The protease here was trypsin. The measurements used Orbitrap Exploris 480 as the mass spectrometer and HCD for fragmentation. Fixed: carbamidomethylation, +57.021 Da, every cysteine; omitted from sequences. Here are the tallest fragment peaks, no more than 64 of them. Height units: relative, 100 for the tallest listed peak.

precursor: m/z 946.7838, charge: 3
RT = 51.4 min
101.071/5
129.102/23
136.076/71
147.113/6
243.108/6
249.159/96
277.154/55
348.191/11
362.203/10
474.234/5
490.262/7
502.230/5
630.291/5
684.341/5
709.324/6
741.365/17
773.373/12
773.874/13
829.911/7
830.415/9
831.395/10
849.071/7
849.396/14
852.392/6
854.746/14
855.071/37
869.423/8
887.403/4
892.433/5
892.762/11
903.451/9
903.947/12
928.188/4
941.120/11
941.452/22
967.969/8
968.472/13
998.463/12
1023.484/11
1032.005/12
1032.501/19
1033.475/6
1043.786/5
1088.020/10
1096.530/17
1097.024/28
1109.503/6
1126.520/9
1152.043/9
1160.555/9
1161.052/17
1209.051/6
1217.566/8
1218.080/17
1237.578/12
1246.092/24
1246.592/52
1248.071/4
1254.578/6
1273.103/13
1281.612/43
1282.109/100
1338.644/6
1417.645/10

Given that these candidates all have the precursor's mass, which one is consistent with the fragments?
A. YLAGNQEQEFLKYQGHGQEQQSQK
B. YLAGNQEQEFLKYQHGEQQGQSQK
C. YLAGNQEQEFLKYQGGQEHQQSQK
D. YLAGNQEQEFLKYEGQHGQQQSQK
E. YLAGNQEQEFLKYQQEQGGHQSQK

Choose E, YLAGNQEQEFLKYQQEQGGHQSQK. Matched b and y ions stand at 20 for A, 20 for B, 20 for C, 19 for D and 23 for E.

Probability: 0.99
Ion assignments: y1 147.113; y3 362.203; y4 490.262; y6 684.341; y7 741.365; y8 869.423; y9 998.463; y10 1126.520; y11 1254.578; y12 1417.645; y12^2 709.324; y13^2 773.373; y14^2 829.911; y15^2 903.451; y16^2 967.969; y17^2 1032.005; y18^2 1096.530; y19^2 1160.555; y20^2 1217.566; y21^2 1246.092; y22^2 1281.612; y23^3 892.433; b2 277.154; b3 348.191; y1-H2O 129.102; y8-NH3 852.392; y10-NH3 1109.503; y17-NH3^2 1023.484; y18-NH3^2 1088.020; y19-NH3^2 1152.043; y20-NH3^2 1209.051; y22-NH3^2 1273.103; b5-NH3 502.230; b6-NH3 630.291; a2 249.159; precursor-NH3^3 941.120; int. NQ 243.108; Q immonium 101.071; Y immonium 136.076; y13^2 isotope 773.874; y14^2 isotope 830.415; y23^3 isotope 892.762; y15^2 isotope 903.947; precursor-NH3^3 isotope 941.452; y16^2 isotope 968.472; y17^2 isotope 1032.501; y18^2 isotope 1097.024; y19^2 isotope 1161.052; y21^2 isotope 1246.592; y22^2 isotope 1282.109